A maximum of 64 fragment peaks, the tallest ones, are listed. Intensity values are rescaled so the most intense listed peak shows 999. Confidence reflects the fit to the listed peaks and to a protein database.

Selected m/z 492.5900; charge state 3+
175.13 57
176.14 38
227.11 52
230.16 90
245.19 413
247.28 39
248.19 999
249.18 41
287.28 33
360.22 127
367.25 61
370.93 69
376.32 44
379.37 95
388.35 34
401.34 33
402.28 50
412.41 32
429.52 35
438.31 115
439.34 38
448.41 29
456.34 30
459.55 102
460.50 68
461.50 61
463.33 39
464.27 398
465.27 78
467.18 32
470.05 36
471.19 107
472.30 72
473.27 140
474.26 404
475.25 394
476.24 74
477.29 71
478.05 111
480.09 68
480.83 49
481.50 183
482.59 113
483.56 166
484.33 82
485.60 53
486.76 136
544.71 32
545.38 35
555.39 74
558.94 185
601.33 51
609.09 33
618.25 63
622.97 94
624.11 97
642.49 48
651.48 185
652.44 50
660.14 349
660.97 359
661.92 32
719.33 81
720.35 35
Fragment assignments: y1 = 175.13, y3 = 360.22, y4^2 = 245.19, y5 = 618.25, y6 = 719.33, y9^2 = 555.39, b1 = 367.25, b3 = 601.33, b4^2 = 379.37, b7^2 = 558.94, b8^2 = 622.97, b9^2 = 651.48, y4-H2O = 471.19, b2 or y7^2 = 438.31, p-H2O^3 = 486.76, y6 isotope = 720.35
Top hit: [+229.1629]-HAYRTEEQGR - very strong
Modified residues: a TMT 6/10/11-plex tag on the N-terminus
Calculated mass: 1474.7480 Da
Mass error: +0.1 ppm
Share of listed intensity explained: 25%
Bond coverage: 8 of 9
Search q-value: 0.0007

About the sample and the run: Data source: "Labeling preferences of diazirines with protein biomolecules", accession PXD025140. Origin (species): Homo sapiens. The study evaluates how alkyl and aryl diazirine photoaffinity probes label amino acids, single proteins and the whole cell proteome. Neuroblastoma cells were treated with a panel of diazirine probes, irradiated, and labelled proteins were click-tagged with biotin, enriched and quantified by TMT multiplexing. Sample details: strain: SK-N-SH; material: cells; extract: streptavidin enrichment of probe-labelled proteins, tryptic peptides; fraction: fraction 1. Protein cleavage by trypsin. Fragmentation was carried out by CID, with Orbitrap Fusion as the instrument. The fragment scans are low resolution (about ±0.5 m/z).